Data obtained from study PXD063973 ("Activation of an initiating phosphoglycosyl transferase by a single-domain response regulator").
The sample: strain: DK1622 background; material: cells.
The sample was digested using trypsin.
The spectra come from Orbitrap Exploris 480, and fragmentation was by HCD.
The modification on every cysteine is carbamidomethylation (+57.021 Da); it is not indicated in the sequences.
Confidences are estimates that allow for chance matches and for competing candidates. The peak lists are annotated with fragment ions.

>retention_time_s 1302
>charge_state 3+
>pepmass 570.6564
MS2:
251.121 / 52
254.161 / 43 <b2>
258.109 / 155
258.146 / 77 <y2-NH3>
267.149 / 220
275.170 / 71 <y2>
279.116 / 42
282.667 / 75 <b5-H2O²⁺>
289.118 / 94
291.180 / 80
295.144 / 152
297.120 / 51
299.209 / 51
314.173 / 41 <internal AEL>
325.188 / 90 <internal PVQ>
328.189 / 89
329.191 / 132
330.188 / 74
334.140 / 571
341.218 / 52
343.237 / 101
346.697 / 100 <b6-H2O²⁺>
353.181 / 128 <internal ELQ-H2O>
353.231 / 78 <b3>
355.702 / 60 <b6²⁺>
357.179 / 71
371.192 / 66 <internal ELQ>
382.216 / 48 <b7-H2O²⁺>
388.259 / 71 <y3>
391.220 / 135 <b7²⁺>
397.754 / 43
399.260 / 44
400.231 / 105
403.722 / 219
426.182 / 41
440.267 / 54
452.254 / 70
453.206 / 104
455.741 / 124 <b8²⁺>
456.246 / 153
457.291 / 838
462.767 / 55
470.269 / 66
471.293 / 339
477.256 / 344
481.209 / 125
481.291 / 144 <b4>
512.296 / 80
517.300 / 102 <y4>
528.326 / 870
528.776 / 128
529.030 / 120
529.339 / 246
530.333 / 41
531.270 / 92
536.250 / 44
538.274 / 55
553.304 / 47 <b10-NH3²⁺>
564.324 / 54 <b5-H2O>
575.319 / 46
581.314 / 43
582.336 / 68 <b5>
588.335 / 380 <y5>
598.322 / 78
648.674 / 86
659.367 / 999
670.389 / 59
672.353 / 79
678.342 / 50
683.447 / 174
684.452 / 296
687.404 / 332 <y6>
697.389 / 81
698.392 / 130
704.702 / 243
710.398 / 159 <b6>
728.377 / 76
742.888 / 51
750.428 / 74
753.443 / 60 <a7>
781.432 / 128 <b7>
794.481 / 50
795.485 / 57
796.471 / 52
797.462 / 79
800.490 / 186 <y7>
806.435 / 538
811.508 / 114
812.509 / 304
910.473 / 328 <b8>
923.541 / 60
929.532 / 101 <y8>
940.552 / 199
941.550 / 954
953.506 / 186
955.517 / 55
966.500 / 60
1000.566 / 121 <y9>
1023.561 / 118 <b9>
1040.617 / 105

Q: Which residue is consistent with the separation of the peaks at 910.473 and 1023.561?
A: The separation is 113.088, consistent with leucine or isoleucine (L/I) at residue mass 113.084.

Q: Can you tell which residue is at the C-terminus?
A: K, lysine.

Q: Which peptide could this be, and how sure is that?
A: RPVQTQAELVAELQK
Conf.: near certain, 99%
Further peaks fit a co-eluting peptide: VVEQIVGAVPK, 2+, precursor 569.85. Ions: b3 328.189, y3 343.237, b4 456.246, y5 471.293, y7 683.447, y8 811.508, y9 940.552